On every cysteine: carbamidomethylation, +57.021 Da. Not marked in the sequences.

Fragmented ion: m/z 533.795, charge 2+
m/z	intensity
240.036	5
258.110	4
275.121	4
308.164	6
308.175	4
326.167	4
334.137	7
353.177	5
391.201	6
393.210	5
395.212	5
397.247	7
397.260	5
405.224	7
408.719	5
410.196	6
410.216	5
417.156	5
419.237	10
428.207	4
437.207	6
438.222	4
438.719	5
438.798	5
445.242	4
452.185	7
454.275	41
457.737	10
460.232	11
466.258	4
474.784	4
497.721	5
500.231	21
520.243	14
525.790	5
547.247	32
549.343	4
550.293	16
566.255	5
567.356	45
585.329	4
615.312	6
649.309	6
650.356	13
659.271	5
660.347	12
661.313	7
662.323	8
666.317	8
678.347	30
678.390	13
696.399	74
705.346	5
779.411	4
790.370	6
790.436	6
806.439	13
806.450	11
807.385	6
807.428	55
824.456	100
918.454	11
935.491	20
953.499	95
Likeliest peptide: LEQELGHLK (99%)
Modified residues: none
Formula: C47H79N13O15
Calculated mass: 1065.5819 Da
Cleavages seen: 7 of 8
Protein's organism: Bos taurus
Neutral mass: 1065.575 Da
Residues whose order the peaks leave open: L8-K9
Peak assignments: 353.177 b3-H2O; 397.247 y3; 428.207 int. QELG; 454.275 y4; 500.231 b4; 567.356 y5; 678.390 y6-H2O; 696.399 y6; 790.370 b7-NH3; 806.450 y7-H2O; 807.385 b7; 807.428 y7-NH3; 824.456 y7; 935.491 y8-H2O; 953.499 y8

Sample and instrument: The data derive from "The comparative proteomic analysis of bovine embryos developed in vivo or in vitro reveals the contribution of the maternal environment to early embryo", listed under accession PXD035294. Organism: Bos taurus. Sample details: material: pool of 4 embryos; time: 4-6 cell stage. Digestion enzyme: trypsin. Note that the instrument was timsTOF.